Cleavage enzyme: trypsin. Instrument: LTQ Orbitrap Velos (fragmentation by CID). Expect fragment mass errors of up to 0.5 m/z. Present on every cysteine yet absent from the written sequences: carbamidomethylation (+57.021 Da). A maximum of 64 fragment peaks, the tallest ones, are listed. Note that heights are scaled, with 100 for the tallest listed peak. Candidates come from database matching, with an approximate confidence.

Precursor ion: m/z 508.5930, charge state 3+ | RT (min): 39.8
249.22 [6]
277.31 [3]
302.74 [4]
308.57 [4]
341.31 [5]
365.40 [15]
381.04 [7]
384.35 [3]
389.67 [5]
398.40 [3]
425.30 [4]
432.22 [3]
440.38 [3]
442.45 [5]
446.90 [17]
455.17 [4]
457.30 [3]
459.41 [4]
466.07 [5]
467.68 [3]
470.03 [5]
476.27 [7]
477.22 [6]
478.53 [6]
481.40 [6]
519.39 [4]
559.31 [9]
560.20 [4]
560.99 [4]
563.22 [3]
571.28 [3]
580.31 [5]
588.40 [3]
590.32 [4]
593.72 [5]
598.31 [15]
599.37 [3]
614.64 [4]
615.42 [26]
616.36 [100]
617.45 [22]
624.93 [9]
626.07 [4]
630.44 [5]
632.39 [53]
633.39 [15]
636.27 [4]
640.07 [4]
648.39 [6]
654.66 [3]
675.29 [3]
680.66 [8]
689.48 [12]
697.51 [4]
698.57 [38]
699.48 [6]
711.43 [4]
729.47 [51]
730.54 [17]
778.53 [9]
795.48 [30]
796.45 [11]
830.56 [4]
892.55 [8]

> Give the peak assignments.
341.31 is y3 +GHK, 559.31 is y4 +W(diox), 616.36 is y5 +G, 729.47 is y6 +I, 365.40 is y6++, 892.55 is y7 +Y, 446.90 is y7++, 624.93 is y10++ +ENI, 698.57 is y11++ +F, 519.39 is b4, 632.39 is b5 +I, 795.48 is b6 +Y, 598.31 is y5-H2O, 615.42 is b5-NH3, 689.48 is b11++ or y11-H2O++, 560.20 is y4 isotope, 617.45 is y5 isotope, 633.39 is b5 isotope, 730.54 is y6 isotope, 796.45 is b6 isotope

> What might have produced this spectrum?
KFENIYIGW(diox)GHK (90%)